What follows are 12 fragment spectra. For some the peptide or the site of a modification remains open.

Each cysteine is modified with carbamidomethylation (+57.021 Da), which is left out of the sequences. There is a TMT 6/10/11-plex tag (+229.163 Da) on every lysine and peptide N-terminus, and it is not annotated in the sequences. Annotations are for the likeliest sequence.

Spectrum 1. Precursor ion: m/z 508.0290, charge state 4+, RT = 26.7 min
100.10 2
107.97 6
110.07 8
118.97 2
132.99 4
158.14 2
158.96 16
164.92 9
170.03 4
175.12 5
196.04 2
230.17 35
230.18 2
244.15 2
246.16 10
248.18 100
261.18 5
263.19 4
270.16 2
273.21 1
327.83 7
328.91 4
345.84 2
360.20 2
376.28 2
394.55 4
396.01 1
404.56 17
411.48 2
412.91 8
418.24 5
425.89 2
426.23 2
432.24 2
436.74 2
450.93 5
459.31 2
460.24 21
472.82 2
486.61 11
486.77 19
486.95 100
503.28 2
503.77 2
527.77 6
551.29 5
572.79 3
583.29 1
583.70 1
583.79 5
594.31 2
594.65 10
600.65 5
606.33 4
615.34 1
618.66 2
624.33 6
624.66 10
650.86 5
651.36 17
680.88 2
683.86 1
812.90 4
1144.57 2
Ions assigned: nothing assigned
Candidate peptides: unidentified
Observed mass: 2028.087 Da

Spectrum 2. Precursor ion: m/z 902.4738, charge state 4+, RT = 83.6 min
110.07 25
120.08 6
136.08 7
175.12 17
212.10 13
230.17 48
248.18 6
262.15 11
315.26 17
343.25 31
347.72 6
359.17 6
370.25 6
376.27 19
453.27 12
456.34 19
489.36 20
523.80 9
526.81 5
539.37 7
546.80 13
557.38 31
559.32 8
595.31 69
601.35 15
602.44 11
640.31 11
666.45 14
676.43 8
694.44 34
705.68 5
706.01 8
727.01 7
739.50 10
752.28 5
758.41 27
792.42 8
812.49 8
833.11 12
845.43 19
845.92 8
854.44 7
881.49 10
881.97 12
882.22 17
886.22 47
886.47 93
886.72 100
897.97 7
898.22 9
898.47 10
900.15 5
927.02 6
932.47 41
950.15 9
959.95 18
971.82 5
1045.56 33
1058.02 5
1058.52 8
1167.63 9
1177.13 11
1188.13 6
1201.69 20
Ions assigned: nothing assigned
Candidate peptides: unassigned
Observed mass: 3605.866 Da

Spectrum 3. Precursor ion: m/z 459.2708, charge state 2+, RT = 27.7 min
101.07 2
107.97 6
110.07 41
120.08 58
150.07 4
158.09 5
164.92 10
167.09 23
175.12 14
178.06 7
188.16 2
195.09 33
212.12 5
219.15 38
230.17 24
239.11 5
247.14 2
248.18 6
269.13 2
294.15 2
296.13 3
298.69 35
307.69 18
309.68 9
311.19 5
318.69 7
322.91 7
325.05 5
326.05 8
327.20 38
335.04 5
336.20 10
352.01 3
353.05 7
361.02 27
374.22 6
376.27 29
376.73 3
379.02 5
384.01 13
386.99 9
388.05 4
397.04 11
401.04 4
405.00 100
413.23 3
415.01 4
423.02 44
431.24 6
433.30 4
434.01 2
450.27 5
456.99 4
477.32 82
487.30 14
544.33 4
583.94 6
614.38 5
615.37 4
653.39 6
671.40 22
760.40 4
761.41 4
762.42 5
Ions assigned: 101.07 (imm. Q) | 158.09 (y1-NH3) | 175.12 (y1) | 230.17 (cleaved tag) | 374.22 (b2) | 413.23 (b3-H2O) | 431.24 (b3) | 450.27 (p-H2O++) | 544.33 (b4)
Candidate peptides:
1. SGGLQAR (35%)
2. LSGGQAR (5%)
Observed mass: 916.527 Da

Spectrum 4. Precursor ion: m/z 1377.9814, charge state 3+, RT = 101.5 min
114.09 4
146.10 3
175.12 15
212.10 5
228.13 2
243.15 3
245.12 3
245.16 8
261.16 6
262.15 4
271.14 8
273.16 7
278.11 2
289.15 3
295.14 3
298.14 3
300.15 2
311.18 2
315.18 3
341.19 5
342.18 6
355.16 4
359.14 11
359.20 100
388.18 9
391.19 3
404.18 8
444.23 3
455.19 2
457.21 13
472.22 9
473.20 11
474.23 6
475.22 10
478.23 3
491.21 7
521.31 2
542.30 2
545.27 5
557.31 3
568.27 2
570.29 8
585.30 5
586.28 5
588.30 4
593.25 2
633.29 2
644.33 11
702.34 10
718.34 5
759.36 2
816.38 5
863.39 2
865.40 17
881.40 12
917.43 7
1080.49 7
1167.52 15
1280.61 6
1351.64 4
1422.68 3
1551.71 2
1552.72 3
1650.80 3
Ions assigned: nothing assigned
Candidate peptides: unidentified
Observed mass: 4130.922 Da

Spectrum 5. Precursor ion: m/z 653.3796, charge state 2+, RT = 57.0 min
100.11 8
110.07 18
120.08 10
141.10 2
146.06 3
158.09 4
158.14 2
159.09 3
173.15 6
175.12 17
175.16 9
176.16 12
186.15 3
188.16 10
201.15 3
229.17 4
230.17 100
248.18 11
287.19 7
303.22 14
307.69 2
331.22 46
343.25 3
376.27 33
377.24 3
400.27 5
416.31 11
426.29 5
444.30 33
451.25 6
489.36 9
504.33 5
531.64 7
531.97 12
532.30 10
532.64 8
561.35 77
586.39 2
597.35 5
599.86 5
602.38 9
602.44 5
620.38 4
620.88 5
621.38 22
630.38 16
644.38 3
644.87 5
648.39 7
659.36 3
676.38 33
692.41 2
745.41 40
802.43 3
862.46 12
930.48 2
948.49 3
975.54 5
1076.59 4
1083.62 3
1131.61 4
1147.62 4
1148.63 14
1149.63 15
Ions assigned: 159.09 (imm. W) | 230.17 (cleaved tag) | 343.25 (b1) | 376.27 (y1) | 416.31 (a2) | 426.29 (b2-H2O) | 444.30 (b2) | 504.33 (y2) | 644.38 (p-H2O++) | 644.87 (p-H2O++ iso1) | 802.43 (b5) | 862.46 (y5) | 930.48 (b6)
Candidate peptides:
1. ITGWDQK (25%)
Observed mass: 1304.745 Da

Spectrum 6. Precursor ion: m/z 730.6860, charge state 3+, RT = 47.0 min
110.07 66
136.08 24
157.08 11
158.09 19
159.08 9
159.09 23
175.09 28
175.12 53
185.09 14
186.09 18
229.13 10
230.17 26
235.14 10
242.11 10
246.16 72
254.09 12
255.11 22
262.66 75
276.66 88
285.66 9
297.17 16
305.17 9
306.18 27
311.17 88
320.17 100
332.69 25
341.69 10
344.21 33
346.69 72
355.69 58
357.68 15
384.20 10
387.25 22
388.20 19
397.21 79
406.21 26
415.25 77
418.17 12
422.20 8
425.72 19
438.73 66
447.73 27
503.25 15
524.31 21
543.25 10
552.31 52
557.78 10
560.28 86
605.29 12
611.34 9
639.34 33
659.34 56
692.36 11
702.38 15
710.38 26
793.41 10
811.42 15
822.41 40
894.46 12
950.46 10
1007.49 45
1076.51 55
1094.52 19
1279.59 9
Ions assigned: nothing assigned
Candidate peptides: no confident match
Observed mass: 2189.036 Da

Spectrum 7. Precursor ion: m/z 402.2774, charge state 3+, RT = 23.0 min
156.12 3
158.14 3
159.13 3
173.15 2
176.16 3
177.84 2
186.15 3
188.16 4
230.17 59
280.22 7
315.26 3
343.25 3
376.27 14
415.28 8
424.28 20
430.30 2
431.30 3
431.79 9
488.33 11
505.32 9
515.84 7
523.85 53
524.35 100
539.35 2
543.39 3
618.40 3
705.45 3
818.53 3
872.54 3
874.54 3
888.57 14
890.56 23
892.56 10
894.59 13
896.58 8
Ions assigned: nothing assigned
Candidate peptides: unassigned
Observed mass: 1203.810 Da

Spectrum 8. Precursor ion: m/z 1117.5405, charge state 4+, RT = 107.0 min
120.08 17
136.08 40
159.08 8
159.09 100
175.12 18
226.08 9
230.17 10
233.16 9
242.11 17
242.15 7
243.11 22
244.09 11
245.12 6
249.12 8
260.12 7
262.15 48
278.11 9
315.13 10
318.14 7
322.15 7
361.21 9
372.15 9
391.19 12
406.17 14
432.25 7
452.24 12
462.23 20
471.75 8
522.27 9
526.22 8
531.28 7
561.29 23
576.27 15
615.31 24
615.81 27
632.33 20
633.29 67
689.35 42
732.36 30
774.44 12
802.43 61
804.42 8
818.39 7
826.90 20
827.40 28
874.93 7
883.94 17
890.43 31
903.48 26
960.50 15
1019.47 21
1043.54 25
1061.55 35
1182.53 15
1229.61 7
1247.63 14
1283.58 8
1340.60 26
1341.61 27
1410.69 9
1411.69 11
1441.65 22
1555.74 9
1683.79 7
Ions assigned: nothing assigned
Candidate peptides: no confident match
Observed mass: 4466.133 Da

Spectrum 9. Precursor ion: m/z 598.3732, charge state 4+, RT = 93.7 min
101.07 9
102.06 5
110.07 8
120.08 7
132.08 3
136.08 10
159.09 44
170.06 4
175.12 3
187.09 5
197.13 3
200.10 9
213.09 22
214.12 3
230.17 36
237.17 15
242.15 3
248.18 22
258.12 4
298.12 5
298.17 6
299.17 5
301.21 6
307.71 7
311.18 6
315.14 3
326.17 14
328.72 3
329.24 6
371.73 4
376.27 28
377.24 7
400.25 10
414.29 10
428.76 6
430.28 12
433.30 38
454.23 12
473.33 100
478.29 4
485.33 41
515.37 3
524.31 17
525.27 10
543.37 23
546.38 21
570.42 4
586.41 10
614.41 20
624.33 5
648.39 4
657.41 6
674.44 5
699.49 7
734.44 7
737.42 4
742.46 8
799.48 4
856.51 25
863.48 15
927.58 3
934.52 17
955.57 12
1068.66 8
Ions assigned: nothing assigned
Candidate peptides: unknown
Observed mass: 2389.464 Da

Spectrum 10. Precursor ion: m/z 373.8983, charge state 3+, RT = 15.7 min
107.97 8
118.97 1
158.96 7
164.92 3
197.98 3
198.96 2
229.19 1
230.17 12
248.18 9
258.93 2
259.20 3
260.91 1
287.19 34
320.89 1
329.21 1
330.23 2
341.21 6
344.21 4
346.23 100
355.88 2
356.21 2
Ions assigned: nothing assigned
Candidate peptides: unknown
Observed mass: 1118.673 Da

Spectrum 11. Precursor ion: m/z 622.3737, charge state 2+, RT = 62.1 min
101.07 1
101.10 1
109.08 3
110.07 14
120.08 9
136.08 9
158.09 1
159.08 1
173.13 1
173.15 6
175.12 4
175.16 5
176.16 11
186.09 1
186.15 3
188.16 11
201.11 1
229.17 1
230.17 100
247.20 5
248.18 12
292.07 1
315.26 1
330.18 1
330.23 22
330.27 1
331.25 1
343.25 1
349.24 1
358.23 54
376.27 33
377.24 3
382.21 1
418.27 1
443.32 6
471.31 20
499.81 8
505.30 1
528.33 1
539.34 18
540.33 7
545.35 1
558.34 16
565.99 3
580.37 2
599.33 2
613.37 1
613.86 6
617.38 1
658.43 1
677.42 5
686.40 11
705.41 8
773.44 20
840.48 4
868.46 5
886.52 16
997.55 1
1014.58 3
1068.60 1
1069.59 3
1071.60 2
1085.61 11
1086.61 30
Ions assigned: nothing assigned
Candidate peptides: no peptide assigned
Observed mass: 1242.733 Da

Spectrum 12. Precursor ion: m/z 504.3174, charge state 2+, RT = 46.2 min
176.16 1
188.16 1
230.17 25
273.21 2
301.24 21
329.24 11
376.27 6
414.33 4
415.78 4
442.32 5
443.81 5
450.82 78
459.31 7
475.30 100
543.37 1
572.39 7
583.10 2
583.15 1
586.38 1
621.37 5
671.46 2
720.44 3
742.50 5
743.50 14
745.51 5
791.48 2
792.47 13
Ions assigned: nothing assigned
Candidate peptides: unknown
Observed mass: 1006.620 Da

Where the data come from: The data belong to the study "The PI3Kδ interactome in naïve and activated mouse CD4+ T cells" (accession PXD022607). The analysed material came from Mus musculus. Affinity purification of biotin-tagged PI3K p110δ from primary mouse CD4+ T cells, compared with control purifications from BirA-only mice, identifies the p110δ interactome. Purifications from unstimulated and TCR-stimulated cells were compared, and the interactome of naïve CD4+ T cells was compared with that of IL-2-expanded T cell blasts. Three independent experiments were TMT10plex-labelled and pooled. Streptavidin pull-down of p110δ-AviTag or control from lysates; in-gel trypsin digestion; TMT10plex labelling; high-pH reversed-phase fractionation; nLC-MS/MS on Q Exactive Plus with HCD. Recorded for this sample: material: CD4+ T cell blasts; extract: streptavidin affinity purification; mixed: p110δ-AviTag vs control pull-down, unstimulated vs TCR-stimulated. Peptides were produced with trypsin as the protease. Acquisition details: instrument Q Exactive Plus, fragmentation HCD.